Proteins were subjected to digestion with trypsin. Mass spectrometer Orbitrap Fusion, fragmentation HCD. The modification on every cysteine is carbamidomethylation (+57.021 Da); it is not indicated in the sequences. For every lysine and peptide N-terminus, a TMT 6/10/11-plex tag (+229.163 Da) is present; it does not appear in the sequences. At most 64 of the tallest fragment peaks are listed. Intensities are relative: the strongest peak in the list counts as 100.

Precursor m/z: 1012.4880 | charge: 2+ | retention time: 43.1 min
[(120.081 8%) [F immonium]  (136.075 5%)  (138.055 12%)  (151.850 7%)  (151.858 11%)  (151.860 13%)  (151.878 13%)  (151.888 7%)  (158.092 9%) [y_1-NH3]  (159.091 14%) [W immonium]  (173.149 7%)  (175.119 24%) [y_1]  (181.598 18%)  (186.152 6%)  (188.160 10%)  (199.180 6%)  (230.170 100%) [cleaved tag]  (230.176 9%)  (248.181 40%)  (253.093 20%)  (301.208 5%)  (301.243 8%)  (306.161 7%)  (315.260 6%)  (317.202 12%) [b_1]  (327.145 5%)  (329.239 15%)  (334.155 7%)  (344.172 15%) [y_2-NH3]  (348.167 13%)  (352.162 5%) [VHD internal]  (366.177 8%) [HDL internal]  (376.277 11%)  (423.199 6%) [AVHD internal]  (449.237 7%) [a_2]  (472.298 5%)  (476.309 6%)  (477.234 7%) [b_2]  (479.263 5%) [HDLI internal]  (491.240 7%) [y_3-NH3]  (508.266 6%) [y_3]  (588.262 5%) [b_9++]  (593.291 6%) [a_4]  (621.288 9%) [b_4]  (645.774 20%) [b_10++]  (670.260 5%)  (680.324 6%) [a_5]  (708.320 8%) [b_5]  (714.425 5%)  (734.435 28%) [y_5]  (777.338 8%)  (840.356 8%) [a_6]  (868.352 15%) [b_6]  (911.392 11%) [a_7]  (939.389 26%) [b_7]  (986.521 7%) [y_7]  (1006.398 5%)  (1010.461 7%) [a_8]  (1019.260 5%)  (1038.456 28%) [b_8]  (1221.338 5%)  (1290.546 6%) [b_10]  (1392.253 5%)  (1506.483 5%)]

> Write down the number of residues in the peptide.
Length: 15 residues.

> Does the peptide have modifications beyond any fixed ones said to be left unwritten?
None.

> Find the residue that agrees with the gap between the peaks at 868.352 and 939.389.
Observed 71.037, residue mass 71.037, matched to alanine (A).

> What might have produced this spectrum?
SCGSSCAVHDLIFWR [0.99]

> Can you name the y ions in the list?
y1, y3, y5 and y7.